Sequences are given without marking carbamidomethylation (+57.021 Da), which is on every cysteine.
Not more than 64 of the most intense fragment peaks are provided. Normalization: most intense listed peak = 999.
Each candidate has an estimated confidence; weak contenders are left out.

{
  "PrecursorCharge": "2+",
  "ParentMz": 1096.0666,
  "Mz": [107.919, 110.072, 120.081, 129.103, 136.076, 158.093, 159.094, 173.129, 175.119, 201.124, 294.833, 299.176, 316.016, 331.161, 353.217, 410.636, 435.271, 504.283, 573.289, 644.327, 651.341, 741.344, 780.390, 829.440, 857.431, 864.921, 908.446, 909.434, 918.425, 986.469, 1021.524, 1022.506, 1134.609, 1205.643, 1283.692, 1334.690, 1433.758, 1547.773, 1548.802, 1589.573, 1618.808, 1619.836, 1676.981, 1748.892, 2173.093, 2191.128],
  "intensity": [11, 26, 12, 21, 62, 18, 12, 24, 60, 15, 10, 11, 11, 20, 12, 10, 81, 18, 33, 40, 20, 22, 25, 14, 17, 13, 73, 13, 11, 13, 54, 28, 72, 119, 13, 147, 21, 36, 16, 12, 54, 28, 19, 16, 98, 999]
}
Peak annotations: {"175.119": "y1 +R", "435.271": "y3 +FL", "651.341": "y5 +TD", "780.390": "y6 +E", "908.446": "y7 +Q", "1021.524": "y8 +I", "1134.609": "y9 +L", "1205.643": "y10 +A", "1334.690": "y11 +E", "1433.758": "y12 +V", "331.161": "b3 +KSD", "573.289": "b5 +LE", "644.327": "b6 +A", "857.431": "b8 +NV", "986.469": "b9 +E", "1283.692": "b12 +ALI", "158.093": "y1-17", "741.344": "b7-17", "829.440": "a8", "2191.128": "p", "120.081": "imm. F"}
Candidate: KSDLEANVEALIQETDFLR
P(correct): 99%
Other contenders: n/a
Modifications: none
Theoretical neutral mass: 2190.1168 Da
Error: +0.8 ppm
Backbone bonds with an ion: 13 of 18
Precursor neutral mass: 2190.119 Da

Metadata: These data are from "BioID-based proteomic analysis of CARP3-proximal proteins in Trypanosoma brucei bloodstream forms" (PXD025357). The sample derives from Trypanosoma brucei. Sample details: material: cells; time: bloodstream form. Proteins were subjected to digestion with trypsin. Measurements were performed with Q Exactive as the instrument. The software merged each recognised isotope cluster into one peak at charge 1.